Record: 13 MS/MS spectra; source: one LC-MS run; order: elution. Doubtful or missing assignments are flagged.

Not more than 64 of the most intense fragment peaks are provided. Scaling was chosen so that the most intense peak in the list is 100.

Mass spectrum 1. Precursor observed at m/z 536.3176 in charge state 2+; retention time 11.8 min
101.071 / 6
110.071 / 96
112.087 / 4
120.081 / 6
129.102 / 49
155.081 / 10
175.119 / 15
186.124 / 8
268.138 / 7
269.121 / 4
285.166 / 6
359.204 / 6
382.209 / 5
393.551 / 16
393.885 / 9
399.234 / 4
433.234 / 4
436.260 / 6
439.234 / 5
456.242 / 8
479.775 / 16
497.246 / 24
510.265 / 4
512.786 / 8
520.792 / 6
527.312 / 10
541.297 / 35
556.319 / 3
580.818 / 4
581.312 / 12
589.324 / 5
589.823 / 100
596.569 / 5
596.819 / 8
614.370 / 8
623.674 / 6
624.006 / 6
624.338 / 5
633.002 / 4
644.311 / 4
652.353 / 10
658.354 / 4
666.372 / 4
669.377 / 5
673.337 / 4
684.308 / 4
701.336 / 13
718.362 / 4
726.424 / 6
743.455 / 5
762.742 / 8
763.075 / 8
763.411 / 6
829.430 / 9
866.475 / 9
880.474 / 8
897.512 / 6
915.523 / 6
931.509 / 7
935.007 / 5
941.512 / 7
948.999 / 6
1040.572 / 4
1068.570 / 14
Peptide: ISQAVELRR
Estimated probability: 90%
Mods: none; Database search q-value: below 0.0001; Precursor neutral mass: 1070.621 Da; Order not fixed by the main ion series: A4-R8
Matched peaks: 479.775: y8²⁺ | 175.119: y1 | 527.312: precursor-H2O²⁺ | 880.474: b8-NH3 | 941.512: y8-NH3 | 897.512: b8 | 101.071: imm(Q) | 726.424: y6-NH3 | 436.260: y7²⁺ | 382.209: b4-H2O | 743.455: y6 | 112.087: imm(R-NH3) | 556.319: y4-NH3

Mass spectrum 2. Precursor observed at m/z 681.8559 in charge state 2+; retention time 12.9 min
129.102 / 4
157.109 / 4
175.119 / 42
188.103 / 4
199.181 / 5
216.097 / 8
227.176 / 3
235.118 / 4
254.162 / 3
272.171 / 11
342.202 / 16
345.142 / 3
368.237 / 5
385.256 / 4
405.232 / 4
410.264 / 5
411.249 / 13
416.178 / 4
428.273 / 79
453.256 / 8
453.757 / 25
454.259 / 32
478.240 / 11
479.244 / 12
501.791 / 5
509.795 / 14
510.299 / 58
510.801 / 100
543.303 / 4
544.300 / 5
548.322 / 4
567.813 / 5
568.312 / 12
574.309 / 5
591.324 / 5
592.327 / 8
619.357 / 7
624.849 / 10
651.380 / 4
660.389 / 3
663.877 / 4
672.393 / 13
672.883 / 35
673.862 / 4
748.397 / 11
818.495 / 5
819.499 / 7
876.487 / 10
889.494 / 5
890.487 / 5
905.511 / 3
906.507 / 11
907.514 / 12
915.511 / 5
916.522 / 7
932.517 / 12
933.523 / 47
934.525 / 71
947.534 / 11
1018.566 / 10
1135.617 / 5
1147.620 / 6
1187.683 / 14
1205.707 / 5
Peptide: NTEAAKEAYPLR
Estimated probability: 99%
Mods: none; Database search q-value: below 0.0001; Precursor neutral mass: 1361.697 Da; Order not fixed by the main ion series: N1-T2, P10-L11
Matched peaks: 175.119: y1 | 509.795: y9²⁺ | 748.397: y6 | 947.534: y8 | 876.487: y7 | 1018.566: y9 | 216.097: b2 | 619.357: y5 | 1147.620: y10 | 574.309: y10²⁺ | 416.178: b4 | 548.322: y4 | 385.256: y3 | 157.109: y1-H2O | 188.103: a2 | 345.142: b3
Probably co-isolated: ILDLPHKDPRR, charge 2, m/z 680.40; its peaks: 227.176: b2 | 342.202: b3 | 428.273: y3 | 543.303: y4 | 905.511: y7 | 932.517: b8

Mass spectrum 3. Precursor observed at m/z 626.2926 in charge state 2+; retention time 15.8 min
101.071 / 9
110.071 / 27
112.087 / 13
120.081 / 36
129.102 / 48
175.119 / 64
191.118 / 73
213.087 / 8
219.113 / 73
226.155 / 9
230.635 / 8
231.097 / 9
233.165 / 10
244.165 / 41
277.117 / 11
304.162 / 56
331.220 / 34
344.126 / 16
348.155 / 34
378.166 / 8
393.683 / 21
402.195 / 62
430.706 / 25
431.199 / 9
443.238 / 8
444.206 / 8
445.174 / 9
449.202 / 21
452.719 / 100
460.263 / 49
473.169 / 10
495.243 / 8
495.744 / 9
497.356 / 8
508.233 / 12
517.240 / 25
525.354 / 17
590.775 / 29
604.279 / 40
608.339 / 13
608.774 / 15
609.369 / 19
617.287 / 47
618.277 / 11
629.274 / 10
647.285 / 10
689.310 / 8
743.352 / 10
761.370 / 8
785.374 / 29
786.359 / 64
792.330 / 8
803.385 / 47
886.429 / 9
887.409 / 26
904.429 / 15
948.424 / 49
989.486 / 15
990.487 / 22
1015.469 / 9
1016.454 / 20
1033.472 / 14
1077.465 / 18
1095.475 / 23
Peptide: AFETPMDERR
Estimated probability: 99%
Mods: none; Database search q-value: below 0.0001; Precursor neutral mass: 1250.571 Da; Order not fixed by the main ion series: P5-D7
Matched peaks: 452.719: y7²⁺ | 191.118: a2 | 219.113: b2 | 175.119: y1 | 786.359: y6-NH3 | 402.195: y6²⁺ | 460.263: y3 | 617.287: precursor-H2O²⁺ | 803.385: y6 | 120.081: imm(F) | 331.220: y2 | 348.155: b3 | 785.374: y6-H2O | 590.775: y9²⁺ | 887.409: y7-NH3 | 517.240: y8²⁺ | 449.202: b4 | 393.683: y6-NH3²⁺ | 1016.454: y8-NH3 | 1077.465: b9 | 344.126: internal PMD | 904.429: y7 | 1033.472: y8 | 112.087: imm(R-NH3) | 508.233: y8-H2O²⁺ | 277.117: internal FE | 473.169: internal PMDE | 629.274: internal PMDER | 886.429: y7-H2O | 231.097: internal ET | 1015.469: y8-H2O | 445.174: internal TPMD | 213.087: internal ET-H2O | 378.166: internal FET | 444.206: y7-NH3²⁺ | 792.330: b7 | 443.238: y3-NH3 | 689.310: y5-NH3

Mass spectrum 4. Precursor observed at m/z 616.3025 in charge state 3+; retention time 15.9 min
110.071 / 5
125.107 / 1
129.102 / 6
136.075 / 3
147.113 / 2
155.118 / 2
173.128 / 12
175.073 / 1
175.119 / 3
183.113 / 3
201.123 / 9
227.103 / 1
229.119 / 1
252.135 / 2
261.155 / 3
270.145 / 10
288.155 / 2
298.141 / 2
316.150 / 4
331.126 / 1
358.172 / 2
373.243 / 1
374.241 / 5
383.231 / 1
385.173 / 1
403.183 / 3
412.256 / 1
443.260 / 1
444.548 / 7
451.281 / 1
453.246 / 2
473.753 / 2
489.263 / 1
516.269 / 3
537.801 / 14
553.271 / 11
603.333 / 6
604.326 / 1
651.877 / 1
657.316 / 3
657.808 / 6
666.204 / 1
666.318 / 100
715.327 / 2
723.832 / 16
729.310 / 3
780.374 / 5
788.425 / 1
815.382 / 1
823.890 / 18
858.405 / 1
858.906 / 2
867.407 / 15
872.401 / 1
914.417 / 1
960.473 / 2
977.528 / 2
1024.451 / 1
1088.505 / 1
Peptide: LSSLDPEGAASTDASNRR
Estimated probability: 90%
Mods: none; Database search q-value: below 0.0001; Precursor neutral mass: 1845.886 Da; Order not fixed by the main ion series: P6-E7, G8-D13, A14-R17
Matched peaks: 666.318: y13²⁺ | 823.890: y16²⁺ | 723.832: y14²⁺ | 867.407: y17²⁺ | 173.128: a2 | 553.271: y11²⁺ | 270.145: b3-H2O | 201.123: b2 | 657.808: y13-NH3²⁺ | 603.333: y5 | 780.374: y15²⁺ | 316.150: internal SLD | 183.113: b2-H2O | 403.183: internal SSLD | 657.316: y13-H2O²⁺ | 175.119: y1 | 516.269: b5 | 288.155: b3 | 298.141: internal SLD-H2O | 858.906: y17-H2O²⁺ isotope | 229.119: internal LD | 858.405: y17-H2O²⁺ | 227.103: internal PE | 1088.505: y11-NH3 | 175.073: internal SS | 383.231: b4-H2O | 815.382: y16-NH3²⁺

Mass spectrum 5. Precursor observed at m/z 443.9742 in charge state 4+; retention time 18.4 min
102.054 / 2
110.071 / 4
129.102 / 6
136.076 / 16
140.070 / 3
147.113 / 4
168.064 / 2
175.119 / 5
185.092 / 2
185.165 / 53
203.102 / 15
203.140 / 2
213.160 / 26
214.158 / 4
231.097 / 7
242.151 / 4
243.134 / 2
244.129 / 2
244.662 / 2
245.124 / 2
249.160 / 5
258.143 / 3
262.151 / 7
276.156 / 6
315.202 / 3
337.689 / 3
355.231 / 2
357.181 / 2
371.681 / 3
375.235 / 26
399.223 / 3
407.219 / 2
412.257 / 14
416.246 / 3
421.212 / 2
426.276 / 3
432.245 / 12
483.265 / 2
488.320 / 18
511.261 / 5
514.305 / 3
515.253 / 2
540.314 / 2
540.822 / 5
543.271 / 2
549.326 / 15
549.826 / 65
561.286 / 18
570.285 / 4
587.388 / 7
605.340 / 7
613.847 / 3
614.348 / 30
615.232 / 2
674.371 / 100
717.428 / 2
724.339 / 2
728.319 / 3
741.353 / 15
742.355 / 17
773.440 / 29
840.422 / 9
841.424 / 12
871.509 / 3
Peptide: YLDKNPGGYCHIPPAK
Estimated probability: 90%
Mods: none; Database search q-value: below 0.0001; Precursor neutral mass: 1771.868 Da; Order not fixed by the main ion series: Y1-N5, P6-I12, P14-A15
Matched peaks: 136.076: imm(Y) | 412.257: y4 | 129.102: y1-H2O | 249.160: a2 | 570.285: y11²⁺ | 147.113: y1 | 110.071: imm(H) | 315.202: y3 | 357.181: b6-H2O²⁺
Probably co-isolated: TEARGPEVILSR, charge 3, m/z 443.25; its peaks: 175.119: y1 | 231.097: b2 | 262.151: y2 | 375.235: y3 | 488.320: y4 | 515.253: b5 | 587.388: y5 | 741.353: b7 | 840.422: b8

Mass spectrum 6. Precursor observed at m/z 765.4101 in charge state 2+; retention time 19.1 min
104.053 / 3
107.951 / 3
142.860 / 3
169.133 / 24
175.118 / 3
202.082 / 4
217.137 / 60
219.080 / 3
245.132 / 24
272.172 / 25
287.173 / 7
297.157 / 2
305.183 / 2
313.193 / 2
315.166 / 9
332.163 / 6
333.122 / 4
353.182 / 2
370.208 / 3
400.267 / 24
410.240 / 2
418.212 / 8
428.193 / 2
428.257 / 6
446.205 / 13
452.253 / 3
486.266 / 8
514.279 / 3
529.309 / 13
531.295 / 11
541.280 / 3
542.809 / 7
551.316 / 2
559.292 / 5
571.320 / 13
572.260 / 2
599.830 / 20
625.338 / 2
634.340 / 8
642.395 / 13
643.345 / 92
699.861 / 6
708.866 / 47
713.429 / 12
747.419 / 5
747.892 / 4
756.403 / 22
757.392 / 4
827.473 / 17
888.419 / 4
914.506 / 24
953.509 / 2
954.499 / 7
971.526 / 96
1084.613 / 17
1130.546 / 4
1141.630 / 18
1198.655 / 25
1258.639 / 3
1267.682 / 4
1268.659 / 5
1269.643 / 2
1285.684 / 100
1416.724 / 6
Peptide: IMSGGLGSNALEKPR
Estimated probability: 99%
Mods: none; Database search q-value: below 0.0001; Precursor neutral mass: 1528.806 Da; Order not fixed by the main ion series: none
Matched peaks: 1285.684: y13 | 971.526: y9 | 643.345: y13²⁺ | 217.137: a2 | 708.866: y14²⁺ | 272.172: y2 | 1198.655: y12 | 914.506: y8 | 245.132: b2 | 400.267: y3 | 756.403: precursor-H2O²⁺ | 599.830: y12²⁺ | 1141.630: y11 | 827.473: y7 | 1084.613: y10 | 642.395: y5 | 529.309: y4 | 446.205: b5 | 571.320: y11²⁺ | 713.429: y6 | 531.295: a6 | 315.166: internal SGGL | 418.212: a5 | 486.266: y9²⁺ | 634.340: y13-H2O²⁺ | 542.809: y10²⁺ | 954.499: y9-NH3 | 1416.724: y14 | 699.861: y14-H2O²⁺ | 332.163: b3 | 1268.659: y13-NH3 | 559.292: b6 | 888.419: b10 | 1130.546: b12 | 333.122: internal MSGG | 202.082: internal SN | 1267.682: y13-H2O | 104.053: imm(M) | 175.118: y1 | 219.080: internal MS | 541.280: b6-H2O | 1258.639: b13 | 428.193: b5-H2O | 953.509: y9-H2O

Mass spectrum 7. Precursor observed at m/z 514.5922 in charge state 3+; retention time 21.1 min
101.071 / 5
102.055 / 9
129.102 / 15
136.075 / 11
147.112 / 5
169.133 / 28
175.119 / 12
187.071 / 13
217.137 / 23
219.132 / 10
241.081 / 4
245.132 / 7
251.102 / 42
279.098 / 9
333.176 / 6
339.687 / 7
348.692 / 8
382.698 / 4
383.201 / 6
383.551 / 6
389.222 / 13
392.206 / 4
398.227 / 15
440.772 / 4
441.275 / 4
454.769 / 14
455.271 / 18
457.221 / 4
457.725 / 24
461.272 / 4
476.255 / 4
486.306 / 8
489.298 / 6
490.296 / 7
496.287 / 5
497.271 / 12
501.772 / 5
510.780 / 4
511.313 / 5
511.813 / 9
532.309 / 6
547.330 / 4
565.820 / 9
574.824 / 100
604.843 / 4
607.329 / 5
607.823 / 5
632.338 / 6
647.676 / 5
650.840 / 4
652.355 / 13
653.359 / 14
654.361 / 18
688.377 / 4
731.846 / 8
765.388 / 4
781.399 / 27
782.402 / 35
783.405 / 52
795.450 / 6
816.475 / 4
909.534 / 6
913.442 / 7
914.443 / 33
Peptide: DYDPRSYLAKGEK
Estimated probability: 99%
Mods: none; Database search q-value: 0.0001; Precursor neutral mass: 1540.755 Da; Order not fixed by the main ion series: D1-Y2, P4-L8, G11-E12
Matched peaks: 574.824: y10²⁺ | 251.102: a2 | 129.102: y1-H2O | 136.075: imm(Y) | 102.055: imm(E) | 279.098: b2 | 565.820: y10-H2O²⁺ | 532.309: y5 | 333.176: y3 | 383.551: y10³⁺ | 632.338: y11²⁺ | 147.112: y1 | 688.377: internal PRSYLA | 461.272: y4

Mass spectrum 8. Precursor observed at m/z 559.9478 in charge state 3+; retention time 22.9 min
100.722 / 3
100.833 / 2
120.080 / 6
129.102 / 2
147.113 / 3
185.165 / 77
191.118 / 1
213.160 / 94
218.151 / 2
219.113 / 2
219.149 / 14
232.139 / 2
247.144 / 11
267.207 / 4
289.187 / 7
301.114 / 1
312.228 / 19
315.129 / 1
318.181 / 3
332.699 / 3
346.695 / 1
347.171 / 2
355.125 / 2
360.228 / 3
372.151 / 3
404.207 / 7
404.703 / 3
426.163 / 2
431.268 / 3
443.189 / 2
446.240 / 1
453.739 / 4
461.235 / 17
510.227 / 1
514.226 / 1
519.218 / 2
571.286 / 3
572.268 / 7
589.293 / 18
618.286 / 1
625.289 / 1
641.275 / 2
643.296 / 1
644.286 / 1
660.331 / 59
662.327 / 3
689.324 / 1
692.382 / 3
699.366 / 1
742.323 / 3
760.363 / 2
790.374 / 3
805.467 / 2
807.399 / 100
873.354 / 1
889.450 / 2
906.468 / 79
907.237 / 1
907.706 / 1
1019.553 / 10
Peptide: IRHEGVLMTMYDGR
Estimated probability: 90%
Mods: none; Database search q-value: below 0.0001; Precursor neutral mass: 1676.822 Da; Order not fixed by the main ion series: I1-V6, G13-R14
Matched peaks: 1019.553: b9-H2O | 742.323: y6 | 692.382: b6 | 347.171: y3 | 232.139: y2 | 641.275: y5 | 805.467: b7 | 873.354: y7 | 510.227: y4 | 346.695: b6²⁺
Probably co-isolated: VLVFAQGDAAK, charge 2, m/z 559.81; its peaks: 147.113: y1 | 213.160: b2 | 218.151: y2 | 289.187: y3 | 312.228: b3 | 461.235: y5 | 589.293: y6 | 660.331: y7 | 807.399: y8 | 906.468: y9

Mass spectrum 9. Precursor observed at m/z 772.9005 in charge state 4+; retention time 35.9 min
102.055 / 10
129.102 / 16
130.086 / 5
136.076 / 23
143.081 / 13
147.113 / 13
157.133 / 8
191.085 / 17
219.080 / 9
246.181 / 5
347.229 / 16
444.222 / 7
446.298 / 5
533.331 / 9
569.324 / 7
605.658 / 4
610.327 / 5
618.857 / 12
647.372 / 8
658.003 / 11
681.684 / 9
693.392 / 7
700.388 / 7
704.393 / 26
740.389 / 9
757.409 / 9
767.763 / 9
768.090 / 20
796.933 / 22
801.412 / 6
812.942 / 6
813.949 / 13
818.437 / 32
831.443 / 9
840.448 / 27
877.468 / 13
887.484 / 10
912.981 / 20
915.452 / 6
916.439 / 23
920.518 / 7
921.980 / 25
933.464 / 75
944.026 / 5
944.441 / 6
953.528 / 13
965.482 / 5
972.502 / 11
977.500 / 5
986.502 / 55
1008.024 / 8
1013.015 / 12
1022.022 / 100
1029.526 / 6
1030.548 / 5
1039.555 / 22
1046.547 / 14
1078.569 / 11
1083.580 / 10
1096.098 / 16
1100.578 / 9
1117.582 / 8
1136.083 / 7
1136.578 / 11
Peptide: SMANGLRELKHELLSYEAIDNGNSVTVK
Estimated probability: 99%
Mods: none; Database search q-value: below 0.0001; Precursor neutral mass: 3087.573 Da; Order not fixed by the main ion series: S1-M2, A3-L9, K10-L13
Matched peaks: 1022.022: b18²⁺ | 933.464: y9 | 986.502: b17²⁺ | 818.437: y8 | 840.448: b15²⁺ | 704.393: y7 | 921.980: b16²⁺ | 916.439: y9-NH3 | 136.076: imm(Y) | 796.933: b14²⁺ | 912.981: b16-H2O²⁺ | 191.085: a2 | 347.229: y3 | 129.102: y1-H2O | 1046.547: y10 | 147.113: y1 | 1013.015: b18-H2O²⁺ | 972.502: b9 | 1078.569: b19²⁺ | 1136.578: b20²⁺ isotope | 658.003: b17³⁺ | 102.055: imm(E) | 219.080: b2 | 831.443: b15-H2O²⁺ | 681.684: b18³⁺ | 533.331: y5 | 740.389: b13²⁺ | 647.372: y6 | 1117.582: y11 | 1136.083: b20²⁺ | 801.412: y8-NH3 | 1029.526: y10-NH3 | 915.452: y9-H2O | 246.181: y2 | 977.500: b17-H2O²⁺ | 610.327: b11-H2O²⁺ | 446.298: y4 | 130.086: y1-NH3

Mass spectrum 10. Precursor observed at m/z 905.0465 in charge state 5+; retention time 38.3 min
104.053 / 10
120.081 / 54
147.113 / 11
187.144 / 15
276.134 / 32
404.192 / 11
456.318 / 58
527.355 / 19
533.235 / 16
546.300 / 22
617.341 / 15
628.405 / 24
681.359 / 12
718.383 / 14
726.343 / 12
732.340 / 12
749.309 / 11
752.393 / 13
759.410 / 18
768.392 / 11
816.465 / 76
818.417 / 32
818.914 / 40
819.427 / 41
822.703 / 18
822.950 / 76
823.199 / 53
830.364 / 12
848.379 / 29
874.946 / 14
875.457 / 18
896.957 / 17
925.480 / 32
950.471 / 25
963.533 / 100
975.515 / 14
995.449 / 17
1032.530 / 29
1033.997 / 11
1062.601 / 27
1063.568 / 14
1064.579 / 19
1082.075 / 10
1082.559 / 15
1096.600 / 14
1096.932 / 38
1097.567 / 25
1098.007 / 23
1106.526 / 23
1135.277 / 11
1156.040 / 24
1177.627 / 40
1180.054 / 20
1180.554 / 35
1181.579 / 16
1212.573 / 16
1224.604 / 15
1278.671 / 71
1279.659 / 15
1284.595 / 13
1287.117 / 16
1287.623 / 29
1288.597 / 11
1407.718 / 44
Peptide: LAINRYYAGDNSERQEETTFVDVTLWNRQAEVAGNYLSK
Estimated probability: 90%
Mods: none; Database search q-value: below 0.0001; Precursor neutral mass: 4520.196 Da; Order not fixed by the main ion series: L1-T19, W26-V32, G34-S38
Matched peaks: 120.081: imm(F) | 818.914: y14²⁺ isotope | 1180.554: b20²⁺ isotope | 925.480: y16²⁺ | 818.417: y14²⁺ | 1032.530: y18²⁺ | 1287.623: b22²⁺ isotope | 1106.526: b19²⁺ | 1098.007: b19-NH3²⁺ | 1180.054: b20²⁺ | 1287.117: b22²⁺ | 874.946: y15²⁺ | 752.393: y7 | 681.359: y6 | 147.113: y1 | 1082.075: y19²⁺

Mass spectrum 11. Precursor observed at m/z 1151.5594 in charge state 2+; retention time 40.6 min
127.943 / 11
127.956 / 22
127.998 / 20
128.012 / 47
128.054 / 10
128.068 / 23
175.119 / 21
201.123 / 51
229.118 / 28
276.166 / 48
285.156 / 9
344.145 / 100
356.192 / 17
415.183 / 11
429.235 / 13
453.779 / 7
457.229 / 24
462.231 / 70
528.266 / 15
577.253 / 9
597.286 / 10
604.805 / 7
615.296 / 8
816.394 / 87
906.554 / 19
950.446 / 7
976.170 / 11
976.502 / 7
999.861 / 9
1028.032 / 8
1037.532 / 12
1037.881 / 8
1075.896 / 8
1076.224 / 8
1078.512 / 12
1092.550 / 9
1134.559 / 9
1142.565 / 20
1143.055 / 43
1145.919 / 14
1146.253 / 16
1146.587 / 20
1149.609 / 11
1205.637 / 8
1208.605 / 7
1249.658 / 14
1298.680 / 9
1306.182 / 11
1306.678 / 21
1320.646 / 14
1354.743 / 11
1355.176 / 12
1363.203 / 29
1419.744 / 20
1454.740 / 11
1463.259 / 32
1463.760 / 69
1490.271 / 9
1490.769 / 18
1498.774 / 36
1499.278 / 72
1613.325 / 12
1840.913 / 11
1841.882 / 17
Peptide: AVNALSDFFEIQAYRDGETR
Estimated probability: 90%
Mods: none; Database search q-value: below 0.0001; Precursor neutral mass: 2301.104 Da; Order not fixed by the main ion series: A1-N3, L5-D7, F8-E10, I11-R15, G17-E18
Matched peaks: 816.394: y13²⁺ | 462.231: y4 | 276.166: y2 | 1143.055: precursor-NH3²⁺ | 175.119: y1 | 356.192: b4 | 577.253: y5 | 285.156: b3 | 604.805: y10²⁺ | 1208.605: y10

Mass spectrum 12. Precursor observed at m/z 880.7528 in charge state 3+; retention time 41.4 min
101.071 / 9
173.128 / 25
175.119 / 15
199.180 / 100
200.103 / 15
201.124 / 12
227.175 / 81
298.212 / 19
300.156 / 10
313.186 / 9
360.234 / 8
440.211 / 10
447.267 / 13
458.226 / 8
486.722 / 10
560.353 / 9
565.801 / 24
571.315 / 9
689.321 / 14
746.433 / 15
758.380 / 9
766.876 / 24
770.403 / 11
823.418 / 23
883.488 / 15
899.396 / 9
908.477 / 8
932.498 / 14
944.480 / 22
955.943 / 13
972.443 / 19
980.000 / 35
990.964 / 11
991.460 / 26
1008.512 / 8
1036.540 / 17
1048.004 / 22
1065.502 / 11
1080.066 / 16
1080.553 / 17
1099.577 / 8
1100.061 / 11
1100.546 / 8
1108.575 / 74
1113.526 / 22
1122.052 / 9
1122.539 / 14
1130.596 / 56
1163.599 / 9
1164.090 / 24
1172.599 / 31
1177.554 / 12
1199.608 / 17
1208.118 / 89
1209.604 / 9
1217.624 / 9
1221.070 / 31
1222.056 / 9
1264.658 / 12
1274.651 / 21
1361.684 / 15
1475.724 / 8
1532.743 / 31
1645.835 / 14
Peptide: SLSGAMLALYRMSEASPADGEEQAR
Estimated probability: 60%
Next best: other (prob. 40%)
Precursor neutral mass: 2639.237 Da
Matched peaks: 173.128: a2 | 972.443: y9 | 175.119: y1 | 689.321: y6 | 201.124: b2 | 990.964: y18²⁺ | 486.722: y9²⁺ | 101.071: imm(Q)
Probably co-isolated: ILAQGSLAEILGNSGSPTGEWLSGKR, charge 3, m/z 881.14; its peaks: 227.175: b2 | 298.212: b3 | 360.234: y3 | 447.267: y4 | 560.353: y5 | 746.433: y6 | 883.488: b9 | 932.498: y8 | 1130.596: y10 | 1217.624: y11 | 1274.651: y12 | 1361.684: y13 | 1475.724: y14 | 1532.743: y15 | 1645.835: y16

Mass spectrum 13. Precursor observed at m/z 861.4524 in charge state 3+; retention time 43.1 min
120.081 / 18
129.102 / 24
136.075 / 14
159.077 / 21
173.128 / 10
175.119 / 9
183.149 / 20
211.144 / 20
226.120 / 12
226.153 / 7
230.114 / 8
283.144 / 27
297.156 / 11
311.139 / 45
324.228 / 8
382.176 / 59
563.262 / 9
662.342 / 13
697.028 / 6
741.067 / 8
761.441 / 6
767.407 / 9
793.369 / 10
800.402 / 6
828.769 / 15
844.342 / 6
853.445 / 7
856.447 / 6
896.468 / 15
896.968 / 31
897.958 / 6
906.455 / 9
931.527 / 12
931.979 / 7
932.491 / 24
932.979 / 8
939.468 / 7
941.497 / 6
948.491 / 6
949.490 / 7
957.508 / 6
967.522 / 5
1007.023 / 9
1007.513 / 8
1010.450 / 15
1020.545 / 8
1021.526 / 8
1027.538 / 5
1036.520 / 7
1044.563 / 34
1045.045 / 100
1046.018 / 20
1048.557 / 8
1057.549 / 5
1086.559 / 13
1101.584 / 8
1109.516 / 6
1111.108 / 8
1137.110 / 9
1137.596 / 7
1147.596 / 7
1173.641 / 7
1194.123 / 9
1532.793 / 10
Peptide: FYALPQAPQQYKQLLMVAGMER
Estimated probability: 90%
Mods: none; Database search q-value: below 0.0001; Precursor neutral mass: 2581.335 Da; Order not fixed by the main ion series: F1-Y2, L4-Q6, P8-K12, Q13-L14, M16-V17, A18-E21
Matched peaks: 382.176: b3 | 311.139: b2 | 896.968: y15²⁺ isotope | 283.144: a2 | 120.081: imm(F) | 896.468: y15²⁺ | 136.075: imm(Y) | 297.156: internal PQA | 793.369: y7 | 175.119: y1 | 906.455: y8 | 563.262: y5 | 931.979: y16²⁺ | 1147.596: y10

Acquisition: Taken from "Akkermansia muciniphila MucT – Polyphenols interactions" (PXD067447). Species sampled: Akkermansia muciniphila ATCC BAA-835. Recorded for this sample: strain: MucT (ATCC BAA-835); material: cells; medium: basal medium; treatment: vehicle control; time: 12 h. Cleavage enzyme: trypsin. The mass spectrometer used was Orbitrap Exploris 480, with HCD as the fragmentation method.